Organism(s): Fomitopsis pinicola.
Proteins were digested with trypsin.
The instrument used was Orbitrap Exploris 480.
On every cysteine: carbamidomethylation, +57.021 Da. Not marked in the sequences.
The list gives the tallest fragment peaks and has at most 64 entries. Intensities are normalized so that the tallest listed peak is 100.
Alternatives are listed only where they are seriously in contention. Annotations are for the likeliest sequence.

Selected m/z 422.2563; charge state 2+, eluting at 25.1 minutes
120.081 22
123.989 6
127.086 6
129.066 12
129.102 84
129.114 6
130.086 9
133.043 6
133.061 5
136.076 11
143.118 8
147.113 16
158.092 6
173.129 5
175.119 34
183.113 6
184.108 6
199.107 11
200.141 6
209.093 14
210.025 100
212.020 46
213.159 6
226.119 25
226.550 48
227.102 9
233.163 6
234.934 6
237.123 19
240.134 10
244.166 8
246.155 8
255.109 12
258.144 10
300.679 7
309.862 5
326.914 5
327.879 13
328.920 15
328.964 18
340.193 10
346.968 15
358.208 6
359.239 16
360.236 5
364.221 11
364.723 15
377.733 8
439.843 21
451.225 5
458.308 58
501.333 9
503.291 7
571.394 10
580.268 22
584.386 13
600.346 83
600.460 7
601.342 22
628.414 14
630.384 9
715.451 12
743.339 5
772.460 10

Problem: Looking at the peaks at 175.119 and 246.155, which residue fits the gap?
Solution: Delta = 71.036; match: alanine (A) (residue mass 71.037).

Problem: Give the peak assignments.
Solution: y4 458.31, y1 175.12, y3 359.24, y6 628.41, b2 129.07, y7 715.45, b4-H2O 255.11, y5 571.39, y8 772.46, y2 246.16, y8-H2O++ 377.73, Imm-R 129.11, y1-NH3 158.09

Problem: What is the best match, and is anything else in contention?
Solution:
* AGSGIVIAR - 0.99

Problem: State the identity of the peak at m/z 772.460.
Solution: The peak at m/z 772.460 is assigned to y8, which represents the last 8 residues (GSGIVIAR), charge 1+.

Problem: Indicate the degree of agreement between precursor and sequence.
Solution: With a calculated m/z of 422.2560, the error comes to +0.8 ppm.

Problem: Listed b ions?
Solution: b2.